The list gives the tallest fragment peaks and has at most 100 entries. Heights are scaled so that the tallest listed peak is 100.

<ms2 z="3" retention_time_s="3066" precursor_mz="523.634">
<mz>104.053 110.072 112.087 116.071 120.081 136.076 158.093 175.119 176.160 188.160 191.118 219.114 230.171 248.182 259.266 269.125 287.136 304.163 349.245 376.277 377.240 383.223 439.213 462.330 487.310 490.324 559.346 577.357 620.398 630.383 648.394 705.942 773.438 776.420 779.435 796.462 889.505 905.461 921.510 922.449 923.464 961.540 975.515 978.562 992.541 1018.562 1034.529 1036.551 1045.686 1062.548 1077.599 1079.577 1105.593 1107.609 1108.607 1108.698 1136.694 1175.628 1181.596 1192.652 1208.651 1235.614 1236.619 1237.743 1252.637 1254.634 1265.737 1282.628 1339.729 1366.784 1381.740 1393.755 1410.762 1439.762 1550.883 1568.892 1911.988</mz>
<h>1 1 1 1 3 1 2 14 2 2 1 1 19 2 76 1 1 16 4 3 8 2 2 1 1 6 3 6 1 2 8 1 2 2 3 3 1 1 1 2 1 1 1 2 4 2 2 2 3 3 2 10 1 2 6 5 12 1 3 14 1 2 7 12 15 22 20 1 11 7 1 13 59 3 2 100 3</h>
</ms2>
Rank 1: (tmt)-FISAMK(tmt)EER
Confidence in the match: high, 99%
Close rivals: nothing close
PTMs: a TMT 6/10/11-plex tag on the N-terminus and a TMT 6/10/11-plex tag on K6
Calculated monoisotopic mass: 1567.8798 Da
Bond coverage: 8 of 8
Taxon: Bacillus subtilis
Residues whose order the peaks leave open: none
Fragment matches: 104.053 = imm. M, 112.087 = imm. R-NH3, 120.081 = imm. F, 158.093 = y1-NH3+, 175.119 = y1+, 230.171 = intact tag, 287.136 = y2-NH3+, 304.163 = y2+, 349.245 = a1+, 377.240 = b1+, 462.330 = a2+, 490.324 = b2+, 559.346 = b3-H2O+, 577.357 = b3+, 620.398 = a4+, 630.383 = b4-H2O+, 648.394 = b4+, 773.438 = y4-NH3+, 779.435 = b5+, 921.510 = y5+, 975.515 = y6-NH3+, 992.541 = y6+, 1062.548 = y7-NH3+, 1079.577 = y7+, 1108.698 = a6+, 1136.694 = b6+, 1175.628 = y8-NH3+, 1192.652 = y8+, 1237.743 = a7+, 1265.737 = b7+, 1568.892 = precursor+

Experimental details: The sample under study is from Bacillus subtilis PY79. Sample conditions: strain: PY79; material: mature spores; extract: high pH reversed-phase peptide fraction; fraction: 6. Digest: trypsin. The measurements were made on Orbitrap Fusion.